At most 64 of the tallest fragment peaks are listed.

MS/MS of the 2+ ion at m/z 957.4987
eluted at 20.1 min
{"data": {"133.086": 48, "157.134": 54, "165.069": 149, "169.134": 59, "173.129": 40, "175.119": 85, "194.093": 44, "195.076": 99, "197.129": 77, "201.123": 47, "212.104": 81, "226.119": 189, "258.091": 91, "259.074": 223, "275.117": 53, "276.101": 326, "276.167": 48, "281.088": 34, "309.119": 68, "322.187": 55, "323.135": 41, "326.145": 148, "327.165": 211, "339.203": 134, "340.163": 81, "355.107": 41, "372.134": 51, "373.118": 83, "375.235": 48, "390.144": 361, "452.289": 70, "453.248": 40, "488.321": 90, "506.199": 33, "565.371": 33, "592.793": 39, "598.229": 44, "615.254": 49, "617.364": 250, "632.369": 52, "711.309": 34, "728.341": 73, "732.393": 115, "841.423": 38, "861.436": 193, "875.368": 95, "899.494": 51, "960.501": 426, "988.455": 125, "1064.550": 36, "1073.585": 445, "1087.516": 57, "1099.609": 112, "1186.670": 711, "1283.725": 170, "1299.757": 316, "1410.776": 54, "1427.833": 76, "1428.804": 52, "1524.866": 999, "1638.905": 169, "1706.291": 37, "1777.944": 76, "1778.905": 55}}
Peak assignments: y1 +R at 175.119, y2 +T at 276.167, y3 +V at 375.235, y4 +L at 488.321, y5 +E at 617.364, y6 +D at 732.393, y7 +E at 861.436, y8 +V at 960.501, y9 +I at 1073.585, y10 +L at 1186.670, y11 +I at 1299.757, y12 +Q at 1427.833, y13 +P at 1524.866, y14 +N at 1638.905, b2 +M[+15.9949]Q at 276.101, b3 +N at 390.144, b5 +PQ at 615.254, b6 +I at 728.341, b7 +L at 841.423, y12-NH3 at 1410.776, b2-CH4SO at 212.104, b2-H2O at 258.091, b2-NH3 at 259.074, b3-CH4SO at 326.145, b3-H2O at 372.134, b3-NH3 at 373.118, b5-NH3 at 598.229, b6-NH3 at 711.309, int. VT-CO at 173.129, int. VT at 201.123, int. PQ at 226.119, int. PQI at 339.203, int. QNP at 340.163, int. PQIL at 452.289, int. NPQI at 453.248, int. PQILI at 565.371
Best candidate: M[+15.9949]QNPQILIVEDELVTR
ID confidence: confident
PTMs: oxidation on M1
Precursor error: -5.2 ppm
Residues the ladder does not order: M1-Q2

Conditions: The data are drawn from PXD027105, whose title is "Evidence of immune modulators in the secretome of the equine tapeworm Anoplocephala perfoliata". The enzyme used for digestion was trypsin. Data acquired on Q Exactive HF.